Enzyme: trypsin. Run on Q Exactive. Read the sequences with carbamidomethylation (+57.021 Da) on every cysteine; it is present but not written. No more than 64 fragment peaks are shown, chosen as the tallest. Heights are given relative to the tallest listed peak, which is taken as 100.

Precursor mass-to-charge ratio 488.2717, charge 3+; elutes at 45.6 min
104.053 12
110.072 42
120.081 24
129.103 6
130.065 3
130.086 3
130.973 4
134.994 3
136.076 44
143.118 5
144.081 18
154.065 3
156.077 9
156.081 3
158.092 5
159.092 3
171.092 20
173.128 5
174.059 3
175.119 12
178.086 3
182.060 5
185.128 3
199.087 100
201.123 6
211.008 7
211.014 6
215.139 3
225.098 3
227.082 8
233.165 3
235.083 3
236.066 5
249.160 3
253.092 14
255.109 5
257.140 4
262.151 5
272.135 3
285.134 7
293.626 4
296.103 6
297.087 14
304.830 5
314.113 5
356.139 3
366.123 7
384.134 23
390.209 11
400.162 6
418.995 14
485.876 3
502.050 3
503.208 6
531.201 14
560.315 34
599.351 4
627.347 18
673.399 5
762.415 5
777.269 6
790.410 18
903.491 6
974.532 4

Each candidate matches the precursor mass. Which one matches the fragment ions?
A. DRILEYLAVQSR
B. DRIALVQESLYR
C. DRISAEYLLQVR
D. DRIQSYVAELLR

DRILEYLAVQSR, listed as A. In terms of matched b and y ions, the counts are 10 for A, 2 for B, 2 for C and 3 for D.

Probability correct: 99%
Peaks accounted for: 136.076 [immonium Y], 158.092 [y1-NH3], 175.119 [y1], 255.109 [b2-NH3], 262.151 [y2], 272.135 [b2], 390.209 [y3], 560.315 [y5], 599.351 [a5], 627.347 [b5], 673.399 [y6], 762.415 [a6], 790.410 [b6], 903.491 [b7], 974.532 [b8]